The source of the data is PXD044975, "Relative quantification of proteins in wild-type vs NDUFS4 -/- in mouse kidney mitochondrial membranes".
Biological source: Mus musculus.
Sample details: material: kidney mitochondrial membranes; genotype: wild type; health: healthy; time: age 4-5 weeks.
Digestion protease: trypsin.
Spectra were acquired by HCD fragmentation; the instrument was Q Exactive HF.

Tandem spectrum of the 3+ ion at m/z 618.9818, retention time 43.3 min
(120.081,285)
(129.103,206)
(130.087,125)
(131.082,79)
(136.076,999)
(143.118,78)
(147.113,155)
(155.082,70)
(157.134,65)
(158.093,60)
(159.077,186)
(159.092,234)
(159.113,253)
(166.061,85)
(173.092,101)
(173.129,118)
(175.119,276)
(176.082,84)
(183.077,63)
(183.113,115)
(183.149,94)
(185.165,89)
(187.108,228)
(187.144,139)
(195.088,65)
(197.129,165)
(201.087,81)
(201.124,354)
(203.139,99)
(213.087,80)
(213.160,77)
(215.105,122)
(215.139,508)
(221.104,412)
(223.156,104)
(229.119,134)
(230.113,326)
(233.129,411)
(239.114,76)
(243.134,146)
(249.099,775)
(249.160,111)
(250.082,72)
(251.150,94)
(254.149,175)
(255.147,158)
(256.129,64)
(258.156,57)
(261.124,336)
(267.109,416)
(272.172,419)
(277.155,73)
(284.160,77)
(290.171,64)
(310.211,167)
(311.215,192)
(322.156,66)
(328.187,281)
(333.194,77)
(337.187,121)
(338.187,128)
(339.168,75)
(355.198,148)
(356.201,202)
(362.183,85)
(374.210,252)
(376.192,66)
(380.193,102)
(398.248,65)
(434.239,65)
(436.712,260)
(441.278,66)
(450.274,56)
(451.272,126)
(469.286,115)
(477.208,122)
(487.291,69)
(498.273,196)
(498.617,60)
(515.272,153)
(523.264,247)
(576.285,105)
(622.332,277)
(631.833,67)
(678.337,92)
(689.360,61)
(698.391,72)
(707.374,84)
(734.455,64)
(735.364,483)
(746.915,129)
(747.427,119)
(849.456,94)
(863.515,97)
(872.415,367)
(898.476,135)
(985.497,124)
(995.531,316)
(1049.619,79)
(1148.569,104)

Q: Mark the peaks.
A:
136.076  imm(Y)
158.093  y1-NH3
159.092  imm(W)
175.119  y1
239.114  a2
249.099  b2-H2O
255.147  y2-NH3
267.109  b2
272.172  y2
328.187  int. IDV
362.183  b3-H2O
380.193  b3
436.712  y7++
477.208  b4-H2O
515.272  y4
678.337  y5
689.360  b6-H2O
707.374  b6
735.364  y6
872.415  y7
985.497  y8
1148.569  y9

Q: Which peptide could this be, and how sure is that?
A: EHIDVIYLHGYGWPR (99%)

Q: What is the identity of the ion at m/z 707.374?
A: The signal at m/z 707.374 corresponds to b6, namely the first 6 residues (EHIDVI), charge 1+.

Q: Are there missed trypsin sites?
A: No, none.

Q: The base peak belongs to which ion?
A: m/z 136.076 is imm(Y): the immonium ion of tyrosine.

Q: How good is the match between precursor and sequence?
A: Theoretical m/z = 618.9810, thus error = +1.2 ppm.